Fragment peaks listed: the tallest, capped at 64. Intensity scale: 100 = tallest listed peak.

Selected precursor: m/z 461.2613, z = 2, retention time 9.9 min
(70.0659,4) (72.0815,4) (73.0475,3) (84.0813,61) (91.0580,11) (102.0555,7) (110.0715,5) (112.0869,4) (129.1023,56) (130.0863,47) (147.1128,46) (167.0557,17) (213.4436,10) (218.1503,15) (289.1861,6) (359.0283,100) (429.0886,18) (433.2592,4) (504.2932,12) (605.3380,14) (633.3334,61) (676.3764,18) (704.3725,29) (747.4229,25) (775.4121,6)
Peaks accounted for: 147.11 [y1 +K], 218.15 [y2 +A], 289.19 [y3 +A], 433.26 [b3 +RLY], 504.29 [b4 +A], 633.33 [b5 +E], 704.37 [b6 +A], 775.41 [b7 +A], 129.10 [y1-H2O], 130.09 [y1-NH3], 605.34 [a5], 676.38 [a6], 84.08 [K-NH3 immonium], 102.06 [E immonium], 112.09 [R-NH3 immonium]
Call: RLYAEAAK, secure, 99%
Modified residues: none
Precursor error: +0.1 ppm
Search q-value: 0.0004
From protein: Diaminopimelate decarboxylase (lysA, A0A1I7MTI9)
Location: 180-187
Neutral mass: 920.508 Da
Residues whose order the peaks leave open: R1-Y3

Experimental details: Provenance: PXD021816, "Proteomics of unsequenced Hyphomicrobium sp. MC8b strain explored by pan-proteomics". Organism of origin: Hyphomicrobium sp. MC8b. Sample conditions: strain: MC8b; material: cells; medium: mineral minimal medium; time: exponential phase; genome: PRJEB40967. Peptides were produced with trypsin as the protease. Instrument used: Q Exactive HF.